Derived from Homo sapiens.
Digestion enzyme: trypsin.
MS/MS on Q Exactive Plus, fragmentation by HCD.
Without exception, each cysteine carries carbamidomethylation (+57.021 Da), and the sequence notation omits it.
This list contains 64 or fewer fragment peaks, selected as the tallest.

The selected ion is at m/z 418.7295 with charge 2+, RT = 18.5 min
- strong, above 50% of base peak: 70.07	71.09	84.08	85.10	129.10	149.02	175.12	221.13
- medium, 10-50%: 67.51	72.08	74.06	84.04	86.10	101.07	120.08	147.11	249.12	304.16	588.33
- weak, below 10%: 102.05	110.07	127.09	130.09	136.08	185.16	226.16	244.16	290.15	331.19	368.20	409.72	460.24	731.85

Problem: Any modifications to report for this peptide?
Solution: No modification to report.

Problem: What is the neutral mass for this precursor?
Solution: 835.444 Da, i.e. (m/z − 1.00728) × 2.

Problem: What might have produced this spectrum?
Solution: TFKESPK
Assignment confidence: 0.99

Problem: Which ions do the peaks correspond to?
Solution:
147.11,y1
244.16,y2
331.19,y3
460.24,y4
588.33,y5
368.20,y6^2
249.12,b2
129.10,y1-H2O
130.09,y1-NH3
226.16,y2-H2O
74.06,a1
221.13,a2
409.72,p-H2O^2
70.07,imm(P)
84.04,imm(E-H2O)
84.08,imm(K-NH3)
102.05,imm(E)
120.08,imm(F)

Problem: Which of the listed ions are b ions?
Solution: b2.

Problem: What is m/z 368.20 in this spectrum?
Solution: The m/z 368.20 peak is y6^2, meaning the last 6 residues (FKESPK), charge 2+.